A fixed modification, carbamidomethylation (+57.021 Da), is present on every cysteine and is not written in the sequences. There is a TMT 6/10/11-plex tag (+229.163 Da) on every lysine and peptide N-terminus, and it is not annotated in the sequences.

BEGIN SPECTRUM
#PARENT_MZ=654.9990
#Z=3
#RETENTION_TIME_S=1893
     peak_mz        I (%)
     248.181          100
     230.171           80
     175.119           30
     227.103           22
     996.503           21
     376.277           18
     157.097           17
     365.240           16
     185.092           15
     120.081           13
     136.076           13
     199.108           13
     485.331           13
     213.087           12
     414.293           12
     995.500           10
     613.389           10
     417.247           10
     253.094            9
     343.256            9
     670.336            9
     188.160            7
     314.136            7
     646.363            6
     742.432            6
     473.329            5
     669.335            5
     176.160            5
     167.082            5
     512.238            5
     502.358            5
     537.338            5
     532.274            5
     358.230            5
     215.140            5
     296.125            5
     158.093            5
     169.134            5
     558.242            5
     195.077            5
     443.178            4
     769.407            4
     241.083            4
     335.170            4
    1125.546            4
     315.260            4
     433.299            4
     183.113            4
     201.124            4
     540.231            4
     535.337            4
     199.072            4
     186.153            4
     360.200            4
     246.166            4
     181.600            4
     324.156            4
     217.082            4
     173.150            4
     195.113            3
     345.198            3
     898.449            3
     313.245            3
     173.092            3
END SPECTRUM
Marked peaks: 175.119 (y1) | 343.256 (b1) | 414.293 (b2) | 485.331 (b3) | 613.389 (b4) | 742.432 (b5) | 158.093 (y1-NH3) | 315.260 (a1) | 230.171 (cleaved tag)
Peptide candidates:
1. LAAQESSEAEDVTIDR | very likely
Modified residues: only the fixed ones; Chemical formula: C78[13C]4H136N21[15N]O33; Error: +0.4 ppm; Share of listed intensity explained: 26%; Backbone bonds with an ion: 6 of 15; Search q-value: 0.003; From protein: WASH complex subunit 2 (Washc2, Q80X08); Position in protein: 1036-1051; Taxon: Rattus norvegicus; Neutral mass: 1961.975 Da; Order taken from the database: S6-D15

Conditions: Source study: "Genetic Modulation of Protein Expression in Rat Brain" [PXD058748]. The sample material stems from Rattus norvegicus. Sample conditions: material: whole brain. Enzyme used for proteolysis: trypsin. Measured on Orbitrap Fusion (HCD).